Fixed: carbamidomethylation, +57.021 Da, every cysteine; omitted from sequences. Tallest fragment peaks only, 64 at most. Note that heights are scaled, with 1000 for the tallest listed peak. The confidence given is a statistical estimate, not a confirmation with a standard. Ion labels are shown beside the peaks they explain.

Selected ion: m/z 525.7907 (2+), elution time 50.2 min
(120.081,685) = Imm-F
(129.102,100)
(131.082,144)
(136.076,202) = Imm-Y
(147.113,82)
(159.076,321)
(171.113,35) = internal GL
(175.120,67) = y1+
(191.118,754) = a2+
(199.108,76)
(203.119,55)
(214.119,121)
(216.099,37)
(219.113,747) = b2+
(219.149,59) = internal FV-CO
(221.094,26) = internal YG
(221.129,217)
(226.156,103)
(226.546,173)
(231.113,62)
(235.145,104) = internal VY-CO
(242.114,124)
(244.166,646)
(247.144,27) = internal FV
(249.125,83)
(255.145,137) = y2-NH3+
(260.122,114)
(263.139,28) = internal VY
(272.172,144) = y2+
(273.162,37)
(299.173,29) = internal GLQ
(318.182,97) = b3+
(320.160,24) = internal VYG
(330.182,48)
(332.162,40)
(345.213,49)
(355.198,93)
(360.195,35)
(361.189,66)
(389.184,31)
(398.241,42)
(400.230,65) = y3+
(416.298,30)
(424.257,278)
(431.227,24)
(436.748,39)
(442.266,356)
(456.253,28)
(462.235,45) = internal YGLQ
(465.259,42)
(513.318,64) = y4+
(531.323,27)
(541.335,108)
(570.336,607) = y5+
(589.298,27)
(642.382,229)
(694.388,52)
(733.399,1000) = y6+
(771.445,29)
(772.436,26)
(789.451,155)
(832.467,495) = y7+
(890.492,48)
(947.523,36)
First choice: AFVYGLQPR [confident, 99%]
Modified residues: none | Precursor mass error: +1.0 ppm | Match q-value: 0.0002 | Precursor neutral mass: 1049.567 Da | Residues the ladder does not order: A1-F2

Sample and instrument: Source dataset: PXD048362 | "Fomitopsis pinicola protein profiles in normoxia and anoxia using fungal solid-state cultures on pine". Sample: Fomitopsis pinicola. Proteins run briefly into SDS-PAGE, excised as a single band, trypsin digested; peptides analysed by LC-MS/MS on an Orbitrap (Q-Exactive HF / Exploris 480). The digesting enzyme was trypsin. Run on Orbitrap Exploris 480.